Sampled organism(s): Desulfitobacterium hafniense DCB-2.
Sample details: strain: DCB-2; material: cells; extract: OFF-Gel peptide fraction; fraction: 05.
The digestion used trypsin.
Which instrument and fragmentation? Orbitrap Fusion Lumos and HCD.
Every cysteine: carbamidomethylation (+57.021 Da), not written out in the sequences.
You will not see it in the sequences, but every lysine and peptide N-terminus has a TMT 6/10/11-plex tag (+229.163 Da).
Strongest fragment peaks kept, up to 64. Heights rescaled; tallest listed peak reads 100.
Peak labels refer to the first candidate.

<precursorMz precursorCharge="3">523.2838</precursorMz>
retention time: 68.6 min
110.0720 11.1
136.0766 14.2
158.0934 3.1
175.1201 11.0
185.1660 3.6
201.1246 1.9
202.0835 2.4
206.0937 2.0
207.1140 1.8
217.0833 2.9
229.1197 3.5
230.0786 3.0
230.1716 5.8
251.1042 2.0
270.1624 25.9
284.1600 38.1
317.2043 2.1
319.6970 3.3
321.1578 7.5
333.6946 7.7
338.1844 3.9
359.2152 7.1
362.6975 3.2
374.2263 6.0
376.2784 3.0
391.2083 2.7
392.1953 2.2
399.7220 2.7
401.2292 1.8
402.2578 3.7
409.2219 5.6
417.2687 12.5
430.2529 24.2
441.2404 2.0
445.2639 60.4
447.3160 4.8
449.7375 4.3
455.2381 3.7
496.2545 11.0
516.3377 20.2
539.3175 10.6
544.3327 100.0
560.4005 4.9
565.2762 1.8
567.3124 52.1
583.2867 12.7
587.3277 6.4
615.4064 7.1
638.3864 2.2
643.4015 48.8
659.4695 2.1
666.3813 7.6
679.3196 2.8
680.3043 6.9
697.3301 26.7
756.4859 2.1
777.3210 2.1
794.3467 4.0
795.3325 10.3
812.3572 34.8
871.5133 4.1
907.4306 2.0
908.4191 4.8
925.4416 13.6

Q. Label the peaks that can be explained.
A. 136.0766 is Imm-Y, 158.0934 is y1-NH3, 175.1201 is y1, 201.1246 is ID-CO internal, 202.0835 is NS internal, 229.1197 is ID internal, 230.0786 is DN internal, 230.1716 is intact tag, 317.2043 is b1, 321.1578 is y2-NH3, 338.1844 is y2, 374.2263 is b2, 391.2083 is y3-H2O, 392.1953 is y3-NH3, 409.2219 is y3, 417.2687 is a3, 445.2639 is b3, 496.2545 is y4, 516.3377 is a4, 544.3327 is b4, 565.2762 is y5-H2O, 583.2867 is y5, 615.4064 is a5, 643.4015 is b5, 679.3196 is y6-H2O, 680.3043 is y6-NH3, 697.3301 is y6, 756.4859 is b6, 794.3467 is y7-H2O, 795.3325 is y7-NH3, 812.3572 is y7, 871.5133 is b7, 907.4306 is y8-H2O, 908.4191 is y8-NH3, 925.4416 is y8

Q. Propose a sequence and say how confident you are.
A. SGAVVIDNSSAYR
Estimated probability: 99%